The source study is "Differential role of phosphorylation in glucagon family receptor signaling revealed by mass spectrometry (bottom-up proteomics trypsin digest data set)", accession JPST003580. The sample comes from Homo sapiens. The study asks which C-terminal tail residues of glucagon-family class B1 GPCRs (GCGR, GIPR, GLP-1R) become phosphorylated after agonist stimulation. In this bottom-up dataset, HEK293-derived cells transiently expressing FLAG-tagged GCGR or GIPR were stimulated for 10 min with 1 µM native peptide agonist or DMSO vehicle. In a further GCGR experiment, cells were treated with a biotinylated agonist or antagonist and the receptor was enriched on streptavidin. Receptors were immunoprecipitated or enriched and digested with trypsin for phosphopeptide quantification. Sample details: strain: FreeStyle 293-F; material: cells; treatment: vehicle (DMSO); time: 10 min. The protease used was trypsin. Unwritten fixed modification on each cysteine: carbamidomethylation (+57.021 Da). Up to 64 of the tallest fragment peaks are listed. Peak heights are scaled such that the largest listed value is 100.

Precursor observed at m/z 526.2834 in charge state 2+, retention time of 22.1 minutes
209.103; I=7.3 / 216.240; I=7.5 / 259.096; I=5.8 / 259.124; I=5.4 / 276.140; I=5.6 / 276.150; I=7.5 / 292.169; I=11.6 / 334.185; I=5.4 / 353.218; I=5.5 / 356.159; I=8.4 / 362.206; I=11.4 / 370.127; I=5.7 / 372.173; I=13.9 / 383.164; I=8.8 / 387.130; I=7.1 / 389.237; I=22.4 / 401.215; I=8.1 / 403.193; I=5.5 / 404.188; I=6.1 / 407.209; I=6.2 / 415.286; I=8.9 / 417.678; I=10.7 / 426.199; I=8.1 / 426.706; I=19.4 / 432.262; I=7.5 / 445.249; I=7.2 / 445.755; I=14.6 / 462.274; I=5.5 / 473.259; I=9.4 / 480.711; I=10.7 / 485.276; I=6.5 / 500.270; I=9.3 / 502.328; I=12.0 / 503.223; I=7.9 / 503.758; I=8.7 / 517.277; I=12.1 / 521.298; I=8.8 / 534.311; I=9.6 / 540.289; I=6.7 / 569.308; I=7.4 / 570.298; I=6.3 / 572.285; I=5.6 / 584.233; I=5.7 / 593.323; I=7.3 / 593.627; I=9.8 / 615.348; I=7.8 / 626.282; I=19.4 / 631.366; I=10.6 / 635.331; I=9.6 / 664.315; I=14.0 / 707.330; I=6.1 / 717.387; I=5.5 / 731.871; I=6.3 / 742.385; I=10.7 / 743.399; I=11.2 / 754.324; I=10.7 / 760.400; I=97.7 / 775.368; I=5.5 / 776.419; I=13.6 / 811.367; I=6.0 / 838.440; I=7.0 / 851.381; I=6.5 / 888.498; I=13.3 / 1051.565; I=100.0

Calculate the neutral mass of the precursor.
Take the m/z, subtract 1.00728, multiply what remains by 2, and you get 1050.552 Da.

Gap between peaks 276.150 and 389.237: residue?
The observed gap, 113.087, agrees with the residue mass of leucine or isoleucine (L/I), 113.084.

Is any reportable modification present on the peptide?
Negative.

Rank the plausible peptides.
YKEELIEK
How sure: 99%
Not ruled out: -

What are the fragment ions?
y2 at 276.150, b2 at 292.169, int(EEL) at 372.173, y3 at 389.237, b3-H2O at 403.193, b3-NH3 at 404.188, int(KEEL) at 500.270, y4 at 502.328, precursor-H2O++ at 517.277, y5 at 631.366, y6-H2O at 742.385, y6 at 760.400, b6 at 776.419, y7 at 888.498, precursor at 1051.565